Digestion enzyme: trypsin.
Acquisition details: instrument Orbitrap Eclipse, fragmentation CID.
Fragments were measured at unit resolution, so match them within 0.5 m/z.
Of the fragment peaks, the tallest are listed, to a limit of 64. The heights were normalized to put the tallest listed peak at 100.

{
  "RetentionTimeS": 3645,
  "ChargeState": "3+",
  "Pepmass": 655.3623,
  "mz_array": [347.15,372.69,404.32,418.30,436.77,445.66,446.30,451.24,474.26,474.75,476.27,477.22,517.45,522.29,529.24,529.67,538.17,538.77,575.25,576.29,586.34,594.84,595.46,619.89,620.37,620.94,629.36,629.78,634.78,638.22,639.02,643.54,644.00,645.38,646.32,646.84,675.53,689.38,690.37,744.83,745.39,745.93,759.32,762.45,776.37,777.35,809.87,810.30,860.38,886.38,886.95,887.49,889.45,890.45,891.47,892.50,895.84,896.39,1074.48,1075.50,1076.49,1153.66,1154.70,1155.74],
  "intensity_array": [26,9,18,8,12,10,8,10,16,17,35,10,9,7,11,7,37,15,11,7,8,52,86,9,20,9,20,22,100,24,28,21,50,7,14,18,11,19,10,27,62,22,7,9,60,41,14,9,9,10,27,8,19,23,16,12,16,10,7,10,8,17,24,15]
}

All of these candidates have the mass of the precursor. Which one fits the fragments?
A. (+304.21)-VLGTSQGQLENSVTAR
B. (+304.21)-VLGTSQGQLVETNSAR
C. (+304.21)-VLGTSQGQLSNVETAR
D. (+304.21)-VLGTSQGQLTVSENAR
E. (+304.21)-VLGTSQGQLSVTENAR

C ((+304.21)-VLGTSQGQLSNVETAR).

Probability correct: 99%
Assigned peaks: 347.15 -> y3; 476.27 -> y4; 575.25 -> y5; 689.38 -> y6; 776.37 -> y7; 889.45 -> y8; 1074.48 -> y10; 645.38 -> y12^2+; 404.32 -> b1; 517.45 -> b2; 675.53 -> b4; 762.45 -> b5; 890.45 -> b6; 1075.50 -> b8; 538.77 -> b8^2+; 594.84 -> b9^2+; 745.39 -> b12^2+; 809.87 -> b13^2+; 759.32 -> y7-17; 629.36 -> b10-18^2+; 477.22 -> y4 iso1; 690.37 -> y6 iso1; 891.47 -> b6 iso1; 1076.49 -> b8 iso1